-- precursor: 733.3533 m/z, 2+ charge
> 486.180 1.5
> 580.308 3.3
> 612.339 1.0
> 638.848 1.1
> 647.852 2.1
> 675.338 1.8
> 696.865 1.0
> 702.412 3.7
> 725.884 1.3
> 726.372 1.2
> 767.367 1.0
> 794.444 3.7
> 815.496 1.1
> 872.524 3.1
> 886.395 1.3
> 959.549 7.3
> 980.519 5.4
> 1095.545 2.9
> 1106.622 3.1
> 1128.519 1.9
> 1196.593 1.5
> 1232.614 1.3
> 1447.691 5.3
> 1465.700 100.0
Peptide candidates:
1) GPDTDWK[hydroxyisobutyryl]ELYR | 40%
What each peak is:
> 486.180 1.5 "b5"
> 580.308 3.3 "y4"
> 612.339 1.0 "unassigned"
> 638.848 1.1 "unassigned"
> 647.852 2.1 "unassigned"
> 675.338 1.8 "unassigned"
> 696.865 1.0 "unassigned"
> 702.412 3.7 "unassigned"
> 725.884 1.3 "unassigned"
> 726.372 1.2 "unassigned"
> 767.367 1.0 "unassigned"
> 794.444 3.7 "y5"
> 815.496 1.1 "unassigned"
> 872.524 3.1 "unassigned"
> 886.395 1.3 "b7"
> 959.549 7.3 "unassigned"
> 980.519 5.4 "y6"
> 1095.545 2.9 "y7"
> 1106.622 3.1 "unassigned"
> 1128.519 1.9 "b9"
> 1196.593 1.5 "y8"
> 1232.614 1.3 "unassigned"
> 1447.691 5.3 "unassigned"
> 1465.700 100.0 "prec"

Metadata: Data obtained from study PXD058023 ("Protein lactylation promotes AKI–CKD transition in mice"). The material is from Mus musculus. Recorded for this sample: material: kidney. Enzymatic digestion was performed using trypsin. Acquisition instrument: timsTOF Pro. The software merged each recognised isotope cluster into one peak at charge 1.